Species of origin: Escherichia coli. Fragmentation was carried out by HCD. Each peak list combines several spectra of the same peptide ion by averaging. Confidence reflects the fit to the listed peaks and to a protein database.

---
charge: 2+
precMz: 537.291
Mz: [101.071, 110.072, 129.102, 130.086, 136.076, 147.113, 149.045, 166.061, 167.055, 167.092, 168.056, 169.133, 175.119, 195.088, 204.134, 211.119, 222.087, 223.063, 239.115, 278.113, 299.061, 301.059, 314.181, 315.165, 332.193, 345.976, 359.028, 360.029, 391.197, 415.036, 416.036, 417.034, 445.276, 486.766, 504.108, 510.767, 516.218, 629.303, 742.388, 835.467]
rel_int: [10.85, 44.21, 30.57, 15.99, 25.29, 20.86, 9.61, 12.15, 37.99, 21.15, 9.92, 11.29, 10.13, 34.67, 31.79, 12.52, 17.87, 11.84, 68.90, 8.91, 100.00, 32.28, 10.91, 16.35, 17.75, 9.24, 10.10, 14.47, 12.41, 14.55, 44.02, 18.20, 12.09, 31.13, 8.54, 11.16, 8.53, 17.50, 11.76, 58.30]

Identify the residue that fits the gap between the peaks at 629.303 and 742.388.
Subtraction gives 113.085, which matches the residue mass of leucine or isoleucine (L/I) (113.084).

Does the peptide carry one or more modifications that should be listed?
No, none to report.

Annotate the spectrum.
{"y1": 147.11, "y2": 204.13, "y3": 332.19, "y4": 445.28, "y8": 835.47, "y9^2": 486.77, "b2": 239.12, "b5": 516.22, "b6": 629.30, "b7": 742.39, "y1-H2O": 129.10, "y1-NH3": 130.09, "y3-H2O": 314.18, "a2": 211.12, "int. HG-CO": 167.09, "int. HG": 195.09, "int. GGY": 278.11, "int. GGYL": 391.20, "imm. Q": 101.07, "imm. H": 110.07, "imm. Y": 136.08}

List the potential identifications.
- THGGYLLQGK (99%)